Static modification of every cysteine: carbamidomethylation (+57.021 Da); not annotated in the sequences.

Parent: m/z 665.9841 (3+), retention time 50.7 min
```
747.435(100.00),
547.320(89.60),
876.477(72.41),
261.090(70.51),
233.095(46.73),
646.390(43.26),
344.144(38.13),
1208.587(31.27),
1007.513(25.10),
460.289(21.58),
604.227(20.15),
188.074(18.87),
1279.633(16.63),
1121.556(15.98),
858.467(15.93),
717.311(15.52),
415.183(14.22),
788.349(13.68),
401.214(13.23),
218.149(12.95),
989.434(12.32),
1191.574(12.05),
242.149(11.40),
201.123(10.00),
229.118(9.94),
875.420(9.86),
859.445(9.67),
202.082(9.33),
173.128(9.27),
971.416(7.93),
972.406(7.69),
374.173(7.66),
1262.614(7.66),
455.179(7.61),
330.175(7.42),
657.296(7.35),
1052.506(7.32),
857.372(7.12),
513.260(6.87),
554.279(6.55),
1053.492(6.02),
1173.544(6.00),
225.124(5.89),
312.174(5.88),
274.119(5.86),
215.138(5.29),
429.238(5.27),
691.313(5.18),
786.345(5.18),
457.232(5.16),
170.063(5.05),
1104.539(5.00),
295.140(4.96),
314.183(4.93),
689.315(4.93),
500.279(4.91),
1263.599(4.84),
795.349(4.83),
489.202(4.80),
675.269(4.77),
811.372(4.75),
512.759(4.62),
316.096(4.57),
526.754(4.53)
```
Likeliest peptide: MEIDDLASNMETVSK(gg)AK
Estimated confidence: very high
Molecular formula: C81H138N22O32S2 | Share of listed intensity explained: 82% | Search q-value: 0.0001 | Source protein: Myosin-4 (Myh4, Q5SX39) | Taxon: Mus musculus
Peaks accounted for: y2-17 at 201.123 | int SN at 202.082 | y2 at 218.149 | int ID at 229.118 | a2 at 233.095 | b2 at 261.090 | int K(gg)A at 314.183 | int SK(gg) at 330.175 | int IDD at 344.144 | b3 at 374.173 | int SK(gg)A at 401.214 | int DDLA at 415.183 | int IDDL at 457.232 | y3 at 460.289 | b4 at 489.202 | int VSK(gg)A at 500.279 | y4 at 547.320 | b5 at 604.227 | y5 at 646.390 | a6 at 689.315 | b6 at 717.311 | y6 at 747.435 | b7 at 788.349 | b8-18 at 857.372 | y7-18 at 858.467 | y7-17 at 859.445 | y7 at 876.477 | b9-18 at 971.416 | b9-17 at 972.406 | b9 at 989.434 | y8 at 1007.513 | y9-17 at 1104.539 | y9 at 1121.556 | y10-17 at 1191.574 | y10 at 1208.587 | y11-17 at 1262.614 | y11 at 1279.633

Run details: Organism of origin: Mus musculus. Digest: trypsin. Acquired on Orbitrap Fusion Lumos with HCD.